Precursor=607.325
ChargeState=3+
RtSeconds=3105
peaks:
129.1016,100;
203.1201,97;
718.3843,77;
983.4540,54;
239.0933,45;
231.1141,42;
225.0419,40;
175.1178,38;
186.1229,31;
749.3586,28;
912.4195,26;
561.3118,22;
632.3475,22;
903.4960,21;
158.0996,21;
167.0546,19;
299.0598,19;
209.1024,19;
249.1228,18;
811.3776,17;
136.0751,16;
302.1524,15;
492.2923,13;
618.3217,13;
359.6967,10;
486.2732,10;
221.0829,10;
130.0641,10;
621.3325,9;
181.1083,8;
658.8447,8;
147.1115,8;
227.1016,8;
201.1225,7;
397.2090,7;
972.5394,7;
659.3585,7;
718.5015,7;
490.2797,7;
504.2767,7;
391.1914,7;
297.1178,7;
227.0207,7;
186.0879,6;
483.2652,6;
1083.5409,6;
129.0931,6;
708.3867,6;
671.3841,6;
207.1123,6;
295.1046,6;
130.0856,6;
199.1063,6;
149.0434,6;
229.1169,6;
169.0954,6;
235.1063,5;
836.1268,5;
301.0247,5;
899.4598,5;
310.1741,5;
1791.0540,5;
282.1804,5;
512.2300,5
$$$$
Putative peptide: EFKVEANVGKPEVAFR (90%)
Modified residues: none; Monoisotopic mass: 1818.9628 Da; Share of listed intensity explained: 21%; Cleavages seen: 7 of 15; Taxon: Nitrospira moscoviensis; Order not fixed by the main ion series: E1-K3, E5-V8, G9-K10, V13-F15
Annotation: 175.1178: y1; 492.2923: y4; 621.3325: y5; 718.3843: y6; 359.6967: y6++; 903.4960: y8; 658.8447: y12++; 708.3867: y13++; 504.2767: b4; 486.2732: b4-H2O; 899.4598: b8-H2O; 249.1228: a2; 397.2090: PEVA internal
Probable second peptide in the scan: MVAYMNITDR, 2+, precursor 607.28. Ions: 231.1141: b2; 302.1524: b3; 391.1914: y3; 618.3217: y5; 749.3586: y6; 912.4195: y7; 983.4540: y8

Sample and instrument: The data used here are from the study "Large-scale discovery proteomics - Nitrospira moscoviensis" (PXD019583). The specimen is from Nitrospira moscoviensis. Sample conditions: run type: fraction series; strain: M-1; genome: NZ_CP011801.1; material: cells; medium: NOB mineral salts medium with nitrite; setting: membrane bioreactor, steady state; extract: soluble protein fraction, high pH reversed-phase fractionated; fraction: high pH fraction 5. The digestion used trypsin. Note that the instrument was Q Exactive.